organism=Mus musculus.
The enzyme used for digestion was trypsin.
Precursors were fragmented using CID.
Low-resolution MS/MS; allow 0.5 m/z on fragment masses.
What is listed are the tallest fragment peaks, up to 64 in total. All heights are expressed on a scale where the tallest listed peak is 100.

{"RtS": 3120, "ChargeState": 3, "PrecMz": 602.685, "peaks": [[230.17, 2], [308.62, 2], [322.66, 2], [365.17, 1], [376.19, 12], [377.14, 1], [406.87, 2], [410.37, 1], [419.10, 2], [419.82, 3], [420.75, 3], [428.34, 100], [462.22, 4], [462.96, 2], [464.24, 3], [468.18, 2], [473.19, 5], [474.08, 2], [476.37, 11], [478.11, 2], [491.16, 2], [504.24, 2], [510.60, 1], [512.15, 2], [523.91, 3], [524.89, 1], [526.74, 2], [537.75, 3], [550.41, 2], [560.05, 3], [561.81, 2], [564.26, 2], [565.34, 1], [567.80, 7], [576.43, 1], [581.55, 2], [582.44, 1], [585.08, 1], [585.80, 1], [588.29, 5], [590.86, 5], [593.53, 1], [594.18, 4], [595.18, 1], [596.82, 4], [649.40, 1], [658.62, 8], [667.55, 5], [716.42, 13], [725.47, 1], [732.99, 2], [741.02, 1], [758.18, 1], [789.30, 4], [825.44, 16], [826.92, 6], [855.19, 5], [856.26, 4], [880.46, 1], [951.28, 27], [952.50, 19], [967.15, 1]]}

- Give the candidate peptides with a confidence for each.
  (+229.16)-EVPEGPIPPSTPK(+229.16)
Probability: 0.99
Not ruled out: none

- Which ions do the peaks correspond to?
  376.19  y1+
377.14  y1+ isotope
428.34  y6++
473.19  y2+
474.08  y2+ isotope
476.37  b7++ or y7-NH3++
561.81  y9++
855.19  y6+
856.26  y6+ isotope
951.28  b7+

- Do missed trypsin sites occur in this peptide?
  It has none.

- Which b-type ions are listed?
  b7.